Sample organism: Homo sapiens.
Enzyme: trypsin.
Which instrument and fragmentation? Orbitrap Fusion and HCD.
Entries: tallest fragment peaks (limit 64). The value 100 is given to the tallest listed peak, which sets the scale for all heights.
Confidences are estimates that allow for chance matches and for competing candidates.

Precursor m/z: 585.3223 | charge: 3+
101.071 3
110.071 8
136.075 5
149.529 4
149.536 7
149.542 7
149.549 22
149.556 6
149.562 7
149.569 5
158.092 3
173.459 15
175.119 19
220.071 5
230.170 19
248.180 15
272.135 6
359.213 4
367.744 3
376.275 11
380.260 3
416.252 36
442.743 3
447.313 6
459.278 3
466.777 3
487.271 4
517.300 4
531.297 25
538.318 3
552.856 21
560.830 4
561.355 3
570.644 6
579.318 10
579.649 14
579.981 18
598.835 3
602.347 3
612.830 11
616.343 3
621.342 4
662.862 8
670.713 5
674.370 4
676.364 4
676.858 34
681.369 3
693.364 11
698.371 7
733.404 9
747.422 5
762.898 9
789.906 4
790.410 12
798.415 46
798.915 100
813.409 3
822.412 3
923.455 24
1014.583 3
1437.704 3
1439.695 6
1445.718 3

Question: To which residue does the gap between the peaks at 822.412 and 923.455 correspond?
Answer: Delta = 101.043; match: threonine (T) (residue mass 101.048).

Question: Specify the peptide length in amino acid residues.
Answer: Length: 10 residues.

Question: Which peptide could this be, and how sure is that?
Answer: (tmt)-EK(tmt)DTEYQLNR
P(correct): 99%

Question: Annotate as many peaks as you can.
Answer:
y1: 175.119
y5: 693.364
y6: 822.412
y7: 923.455
y9²⁺: 698.371
b1: 359.213
b3²⁺: 416.252
b4²⁺: 466.777
b5²⁺: 531.297
b6²⁺: 612.830
b7²⁺: 676.858
b8²⁺: 733.404
y1-NH3: 158.092
y2-NH3: 272.135
prec-H2O³⁺: 579.318
prec-NH3³⁺: 579.649
imm. Q: 101.071
imm. Y: 136.075
cleaved tag: 230.170
prec-NH3³⁺ M+1: 579.981

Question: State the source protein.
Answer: TBC domain-containing protein kinase-like protein (TBCK, Q8TEA7), residues 432 to 441.

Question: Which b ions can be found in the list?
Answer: b1, b3, b4, b5, b6, b7 and b8.

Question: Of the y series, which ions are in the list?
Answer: y1, y5, y6, y7 and y9.

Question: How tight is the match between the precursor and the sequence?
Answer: The m/z should be 585.3210 in theory, so the error is +2.2 ppm.